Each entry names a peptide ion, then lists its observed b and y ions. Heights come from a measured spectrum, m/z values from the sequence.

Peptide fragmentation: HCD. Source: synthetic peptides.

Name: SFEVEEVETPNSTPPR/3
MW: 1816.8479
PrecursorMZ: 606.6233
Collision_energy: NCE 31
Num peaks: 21
175.119 100 y1
235.108 22 b2
272.172 10 y2
364.150 18 b3
369.224 34 y3
384.704 30 y7²⁺
435.227 12 y8²⁺
463.219 5 b4
470.272 6 y4
549.283 8 y10²⁺
557.304 21 y5
592.261 11 b5
671.347 6 y6
678.326 1 y12²⁺
721.304 11 b6
768.400 53 y7
865.915 1 y15²⁺
869.448 10 y8
998.490 6 y9
1050.463 1 b9
1097.559 4 y10

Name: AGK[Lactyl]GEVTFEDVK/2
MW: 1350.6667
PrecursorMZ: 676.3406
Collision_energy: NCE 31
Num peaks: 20
129.066 16 b2
147.113 55 y1
246.181 40 y2
329.182 82 b3
358.185 13 b7²⁺
361.208 25 y3
386.203 10 b4
490.251 29 y4
515.246 13 b5
612.311 43 y10²⁺
614.314 10 b6
637.319 15 y5
715.362 5 b7
738.367 50 y6
837.435 30 y7
862.430 2 b8
966.478 27 y8
991.473 1 b9
1023.499 100 y9
1223.615 1 y10

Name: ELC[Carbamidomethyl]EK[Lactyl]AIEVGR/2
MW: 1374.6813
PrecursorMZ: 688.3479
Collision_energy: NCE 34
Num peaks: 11
175.119 17 y1
232.140 31 y2
243.134 10 b2
331.209 28 y3
422.748 2 y7²⁺
460.251 56 y4
487.269 1 y8²⁺
573.336 53 y5
644.373 100 y6
844.489 59 y7
973.531 52 y8

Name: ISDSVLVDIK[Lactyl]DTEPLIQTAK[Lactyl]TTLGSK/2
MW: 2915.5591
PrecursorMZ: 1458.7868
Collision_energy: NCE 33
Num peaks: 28
147.113 6 y1
201.123 12 b2
234.145 6 y2
291.166 26 y3
316.150 21 b3
403.182 15 b4
404.250 23 y4
502.251 80 b5
505.298 26 y5
606.346 39 y6
615.335 38 b6
714.403 16 b7
715.417 9 y13²⁺
806.462 37 y7
829.430 34 b8
877.499 32 y8
942.514 6 b9
978.547 40 y9
1106.605 44 y10
1142.630 4 b10
1219.689 20 y11
1332.773 6 y12
1429.826 100 y13
1487.748 5 b13
1558.869 18 y14
1659.916 17 y15
1774.943 24 y16
1975.059 17 y17

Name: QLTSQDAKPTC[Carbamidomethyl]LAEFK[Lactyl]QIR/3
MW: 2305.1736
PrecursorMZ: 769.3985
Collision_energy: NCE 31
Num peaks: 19
175.119 100 y1
242.150 29 b2
288.203 20 y2
382.227 3 y5²⁺
416.262 8 y3
430.230 6 b4
616.378 20 y4
669.348 8 y10²⁺
763.446 10 y5
781.922 7 y12²⁺
872.447 1 b8
892.489 21 y6
938.983 5 y15²⁺
945.967 4 b16²⁺
963.526 31 y7
1033.023 2 y17²⁺
1076.610 4 y8
1236.641 2 y9
1543.742 3 b14

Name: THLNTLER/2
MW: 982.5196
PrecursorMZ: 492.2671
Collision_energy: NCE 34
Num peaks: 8
175.119 100 y1
239.114 4 b2
304.162 29 y2
352.198 6 b3
373.214 4 y6²⁺
417.246 34 y3
466.241 4 b4
745.420 76 y6

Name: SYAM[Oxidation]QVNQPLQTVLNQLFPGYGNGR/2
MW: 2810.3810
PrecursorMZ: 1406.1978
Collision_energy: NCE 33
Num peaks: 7
175.119 15 y1
232.140 100 y2
251.103 8 b2
322.140 15 b3
469.175 8 b4
696.302 12 b6
938.404 8 b8

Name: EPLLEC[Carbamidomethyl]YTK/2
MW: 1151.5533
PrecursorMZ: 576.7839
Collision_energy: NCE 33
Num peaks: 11
147.113 44 y1
227.103 4 b2
248.160 26 y2
407.194 3 y6²⁺
411.224 28 y3
512.263 9 y8²⁺
571.254 63 y4
582.313 16 b5
700.297 100 y5
813.381 75 y6
926.465 49 y7

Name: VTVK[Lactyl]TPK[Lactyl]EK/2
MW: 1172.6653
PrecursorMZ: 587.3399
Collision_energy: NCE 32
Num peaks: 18
147.113 10 y1
201.123 59 b2
276.155 6 y2
287.166 1 y4²⁺
300.192 28 b3
337.690 1 y5²⁺
437.748 17 y6²⁺
476.271 7 y3
487.282 28 y7²⁺
500.308 6 b4
537.806 8 y8²⁺
573.324 100 y4
601.356 2 b5
674.372 92 y5
698.408 1 b6
874.488 85 y6
973.556 53 y7
1074.604 13 y8

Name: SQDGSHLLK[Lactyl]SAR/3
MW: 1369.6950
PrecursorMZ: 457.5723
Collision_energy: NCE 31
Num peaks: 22
175.119 40 y1
216.098 43 b2
246.156 10 y2
267.156 3 y4²⁺
306.622 1 b6²⁺
323.698 1 y5²⁺
333.188 42 y3
380.240 2 y6²⁺
448.769 27 y7²⁺
492.285 11 y8²⁺
520.796 39 y9²⁺
533.304 48 y4
563.280 1 b10²⁺
578.309 100 y10²⁺
612.237 1 b6
646.388 61 y5
725.321 3 b7
759.472 51 y6
838.405 1 b8
896.531 7 y7
983.563 1 y8
1040.585 1 y9